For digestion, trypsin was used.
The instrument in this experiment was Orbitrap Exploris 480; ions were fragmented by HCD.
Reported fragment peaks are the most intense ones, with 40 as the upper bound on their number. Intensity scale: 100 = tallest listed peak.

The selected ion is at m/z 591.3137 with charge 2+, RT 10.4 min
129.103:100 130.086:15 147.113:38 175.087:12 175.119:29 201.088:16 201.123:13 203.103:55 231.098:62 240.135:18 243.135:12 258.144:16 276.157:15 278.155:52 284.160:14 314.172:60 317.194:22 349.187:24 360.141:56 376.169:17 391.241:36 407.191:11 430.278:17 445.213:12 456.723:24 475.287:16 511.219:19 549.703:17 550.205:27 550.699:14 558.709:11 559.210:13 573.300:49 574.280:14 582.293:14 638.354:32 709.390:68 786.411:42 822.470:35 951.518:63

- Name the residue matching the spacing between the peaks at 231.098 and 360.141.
  The separation is 129.043, consistent with glutamate (E) at residue mass 129.043.

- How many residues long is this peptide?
  It has 10 residues.

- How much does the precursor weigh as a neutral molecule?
  With 1.00728 as the proton mass, (m/z − 1.00728) × 2 = 1180.613 Da.

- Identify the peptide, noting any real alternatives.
  TEEIAYAKEK [0.90]

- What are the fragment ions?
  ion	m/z
y1-H2O	129.103
y1-NH3	130.086
y1	147.113
a2	203.103
b2	231.098
int EI	243.135
y2-H2O	258.144
y2	276.157
int EIA	314.172
b3	360.141
y4	475.287
y5	638.354
y6	709.390
y7	822.470
y8	951.518

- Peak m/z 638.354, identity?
  What appears at m/z 638.354 is y5, namely the last 5 residues (YAKEK), charge 1+.